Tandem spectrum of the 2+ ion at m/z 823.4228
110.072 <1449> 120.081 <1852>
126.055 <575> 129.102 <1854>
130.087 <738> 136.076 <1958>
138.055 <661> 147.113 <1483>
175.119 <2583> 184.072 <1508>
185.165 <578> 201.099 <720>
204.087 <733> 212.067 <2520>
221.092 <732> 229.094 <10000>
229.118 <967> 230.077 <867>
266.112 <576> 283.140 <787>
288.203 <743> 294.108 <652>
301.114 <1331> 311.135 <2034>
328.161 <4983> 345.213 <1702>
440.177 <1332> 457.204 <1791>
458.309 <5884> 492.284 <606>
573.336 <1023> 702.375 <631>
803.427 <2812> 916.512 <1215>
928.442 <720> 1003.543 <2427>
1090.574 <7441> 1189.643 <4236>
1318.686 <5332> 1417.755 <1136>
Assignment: NNVEVSSITEDGILR (prob. 99%)
Mods: none; Mass error: -0.5 ppm; Intensity explained: 74%; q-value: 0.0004; Neutral mass: 1644.831 Da; Order taken from the database: G12-I13
What each peak is:
110.072 <1449> [none] 120.081 <1852> [none]
126.055 <575> [none] 129.102 <1854> [none]
130.087 <738> [none] 136.076 <1958> [none]
138.055 <661> [none] 147.113 <1483> [none]
175.119 <2583> [y1] 184.072 <1508> [none]
185.165 <578> [none] 201.099 <720> [a2]
204.087 <733> [none] 212.067 <2520> [b2-NH3]
221.092 <732> [none] 229.094 <10000> [b2]
229.118 <967> [int. VE] 230.077 <867> [none]
266.112 <576> [none] 283.140 <787> [none]
288.203 <743> [y2] 294.108 <652> [none]
301.114 <1331> [none] 311.135 <2034> [b3-NH3]
328.161 <4983> [b3] 345.213 <1702> [none]
440.177 <1332> [b4-NH3] 457.204 <1791> [b4]
458.309 <5884> [y4] 492.284 <606> [none]
573.336 <1023> [y5] 702.375 <631> [y6]
803.427 <2812> [y7] 916.512 <1215> [y8]
928.442 <720> [none] 1003.543 <2427> [y9]
1090.574 <7441> [y10] 1189.643 <4236> [y11]
1318.686 <5332> [y12] 1417.755 <1136> [y13]

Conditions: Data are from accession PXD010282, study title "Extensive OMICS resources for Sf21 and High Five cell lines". Species in the dataset: Spodoptera frugiperda and Trichoplusia ni. Sample conditions: strain: Sf21; material: cells; extract: tryptic peptides, high pH reversed-phase prefractionated; method: MaxQuant Andromeda peak list, HCD FTMS. Enzymatic digestion was performed using trypsin. Fragment m/z values are singly charged equivalents where a charge could be assigned, and as recorded otherwise.